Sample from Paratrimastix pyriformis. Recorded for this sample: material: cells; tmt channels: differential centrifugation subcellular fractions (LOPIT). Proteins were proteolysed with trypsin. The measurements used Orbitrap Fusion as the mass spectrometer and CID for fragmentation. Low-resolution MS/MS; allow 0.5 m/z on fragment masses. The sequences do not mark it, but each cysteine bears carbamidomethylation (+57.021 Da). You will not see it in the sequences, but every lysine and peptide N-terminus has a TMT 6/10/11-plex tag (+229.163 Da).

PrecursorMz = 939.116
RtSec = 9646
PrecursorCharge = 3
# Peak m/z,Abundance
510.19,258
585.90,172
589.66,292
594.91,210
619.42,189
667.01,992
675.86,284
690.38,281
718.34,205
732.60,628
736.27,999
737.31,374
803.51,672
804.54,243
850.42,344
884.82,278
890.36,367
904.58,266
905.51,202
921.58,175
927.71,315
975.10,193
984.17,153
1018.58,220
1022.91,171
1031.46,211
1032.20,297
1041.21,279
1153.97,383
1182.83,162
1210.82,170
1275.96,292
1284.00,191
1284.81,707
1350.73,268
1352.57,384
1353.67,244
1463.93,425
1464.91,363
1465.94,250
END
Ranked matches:
  LLYAITNCTAIDNDGTNPEGGFTE (0.90)
Modified residues: only the fixed ones
Explained intensity: 58%
Backbone bonds with an ion: 12 of 23
Source protein: HECT E3 ubiquitin ligase (PAPYR_11101, A0ABQ8U8Q8)
Protein's organism: Paratrimastix pyriformis
Measured neutral mass: 2814.326 Da
Order taken from the database: L1-Y3, C8-A10, D12-T16, P18-E19, T23-E24
Matched peaks: y5 (510.19); y7 (736.27); y8 (850.42); y13 (1352.57); b3 (619.42); b4 (690.38); b5 (803.51); b6 (904.58); b7 (1018.58); b10 (1350.73); b10^2 (675.86); b11 (1463.93); b11^2 (732.60); b19^2 (1153.97); b21^2 (1210.82); b22^2 (1284.00); y7-H2O (718.34); b17-H2O^2 (1031.46); y7 isotope (737.31); b5 isotope (804.54); y13 isotope (1353.67); b11 isotope (1464.91)